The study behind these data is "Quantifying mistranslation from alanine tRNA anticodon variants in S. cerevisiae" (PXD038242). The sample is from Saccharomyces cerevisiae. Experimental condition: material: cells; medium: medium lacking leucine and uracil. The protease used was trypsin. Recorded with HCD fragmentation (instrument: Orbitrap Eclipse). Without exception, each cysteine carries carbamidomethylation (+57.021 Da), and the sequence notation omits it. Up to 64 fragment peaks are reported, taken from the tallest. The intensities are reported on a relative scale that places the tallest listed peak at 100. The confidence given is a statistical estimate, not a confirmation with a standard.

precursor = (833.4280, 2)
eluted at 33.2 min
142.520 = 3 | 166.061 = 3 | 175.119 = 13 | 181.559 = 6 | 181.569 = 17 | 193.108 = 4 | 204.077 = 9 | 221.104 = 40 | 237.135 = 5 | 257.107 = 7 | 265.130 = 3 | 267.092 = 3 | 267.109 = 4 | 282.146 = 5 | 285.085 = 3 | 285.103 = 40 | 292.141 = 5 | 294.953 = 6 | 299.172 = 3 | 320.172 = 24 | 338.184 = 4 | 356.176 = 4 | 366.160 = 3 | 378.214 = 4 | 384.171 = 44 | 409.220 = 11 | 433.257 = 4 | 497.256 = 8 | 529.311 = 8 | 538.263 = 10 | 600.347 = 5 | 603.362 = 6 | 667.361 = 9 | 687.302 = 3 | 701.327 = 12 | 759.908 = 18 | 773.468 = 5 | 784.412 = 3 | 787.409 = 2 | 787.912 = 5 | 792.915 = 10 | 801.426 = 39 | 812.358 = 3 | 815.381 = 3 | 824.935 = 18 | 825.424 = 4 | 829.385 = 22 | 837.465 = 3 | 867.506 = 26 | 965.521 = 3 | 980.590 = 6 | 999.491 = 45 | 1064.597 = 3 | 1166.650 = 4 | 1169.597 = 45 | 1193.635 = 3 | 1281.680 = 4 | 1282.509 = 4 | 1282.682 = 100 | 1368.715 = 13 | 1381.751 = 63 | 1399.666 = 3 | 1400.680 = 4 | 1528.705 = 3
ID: M[+15.9949]HVLK[+42.0106]K[+42.0106]QYEAYR
Confidence in the match: 0.90
Close rivals: none in contention
Modified residues: oxidation on M1, acetylation on K5 and acetylation on K6 | Chemical formula: C75H116N20O21S | Cleavages seen: 11 of 11 | Species: Saccharomyces cerevisiae | Neutral mass: 1664.841 Da | Order not fixed by the main ion series: none
Fragment matches:
1282.682 → y9
1381.751 → y10
999.491 → y7
1169.597 → y8
384.171 → b3
285.103 → b2
221.104 → b2-CH4SO
801.426 → precursor-CH4SO^2
320.172 → y2-H2O
829.385 → y6
759.908 → y11^2
175.119 → y1
701.327 → y5
409.220 → y3
538.263 → y4
667.361 → b5
497.256 → b4
257.107 → a2
603.362 → b5-CH4SO
773.468 → b6-CH4SO
237.135 → internal HV
433.257 → b4-CH4SO
338.184 → y2
356.176 → a3
267.092 → b2-H2O
837.465 → b6
366.160 → b3-H2O
812.358 → y6-NH3
299.172 → internal K[+42.0106]Q
1064.597 → b8-CH4SO
1193.635 → b9-CH4SO
965.521 → b7